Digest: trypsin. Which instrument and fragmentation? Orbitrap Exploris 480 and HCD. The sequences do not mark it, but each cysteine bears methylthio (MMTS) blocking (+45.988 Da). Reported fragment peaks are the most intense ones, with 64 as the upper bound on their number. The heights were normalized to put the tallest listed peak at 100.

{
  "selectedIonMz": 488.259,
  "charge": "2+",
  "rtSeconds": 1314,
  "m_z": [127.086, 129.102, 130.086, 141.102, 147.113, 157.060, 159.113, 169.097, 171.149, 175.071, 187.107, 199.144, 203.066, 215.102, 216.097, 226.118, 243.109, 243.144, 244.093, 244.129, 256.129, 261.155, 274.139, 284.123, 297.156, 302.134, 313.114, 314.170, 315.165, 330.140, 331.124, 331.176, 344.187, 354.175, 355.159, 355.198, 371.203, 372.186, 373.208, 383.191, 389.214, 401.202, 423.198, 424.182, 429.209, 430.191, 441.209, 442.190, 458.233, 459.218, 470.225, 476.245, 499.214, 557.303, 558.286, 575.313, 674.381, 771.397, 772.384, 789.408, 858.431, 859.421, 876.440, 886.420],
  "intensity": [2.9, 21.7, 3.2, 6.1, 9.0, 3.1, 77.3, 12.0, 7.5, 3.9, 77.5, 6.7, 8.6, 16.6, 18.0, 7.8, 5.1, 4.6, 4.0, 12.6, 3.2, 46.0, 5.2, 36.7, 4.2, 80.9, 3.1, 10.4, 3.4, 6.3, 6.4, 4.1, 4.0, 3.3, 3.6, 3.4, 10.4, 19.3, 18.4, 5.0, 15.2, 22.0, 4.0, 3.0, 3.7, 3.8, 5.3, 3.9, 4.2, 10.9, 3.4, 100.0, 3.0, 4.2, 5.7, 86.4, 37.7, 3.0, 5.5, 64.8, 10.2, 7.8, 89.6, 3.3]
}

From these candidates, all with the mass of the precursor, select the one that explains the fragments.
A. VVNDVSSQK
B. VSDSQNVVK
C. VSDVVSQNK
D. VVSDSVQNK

C

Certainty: confident
Peak assignments: 129.102 = y(1)-H2O, 130.086 = y(1)-NH3, 147.113 = y(1), 159.113 = a(2), 169.097 = b(2)-H2O, 171.149 = VV-CO internal, 175.071 = SD-CO internal, 187.107 = b(2), 199.144 = VV internal, 203.066 = SD internal, 215.102 = DV internal, 216.097 = SQ internal, 243.109 = QN internal, 243.144 = y(2)-H2O, 244.129 = y(2)-NH3, 261.155 = y(2), 274.139 = a(3), 284.123 = b(3)-H2O, 297.156 = VSQ-H2O internal, 302.134 = b(3), 314.170 = DVV internal, 315.165 = VSQ internal, 330.140 = SQN internal, 371.203 = y(3)-H2O, 372.186 = y(3)-NH3, 373.208 = a(4), 383.191 = b(4)-H2O, 389.214 = y(3), 401.202 = b(4), 429.209 = VSQN internal, 458.233 = y(4)-H2O, 459.218 = y(4)-NH3, 476.245 = y(4), 557.303 = y(5)-H2O, 558.286 = y(5)-NH3, 575.313 = y(5), 674.381 = y(6), 771.397 = y(7)-H2O, 772.384 = y(7)-NH3, 789.408 = y(7), 858.431 = y(8)-H2O, 859.421 = y(8)-NH3, 876.440 = y(8)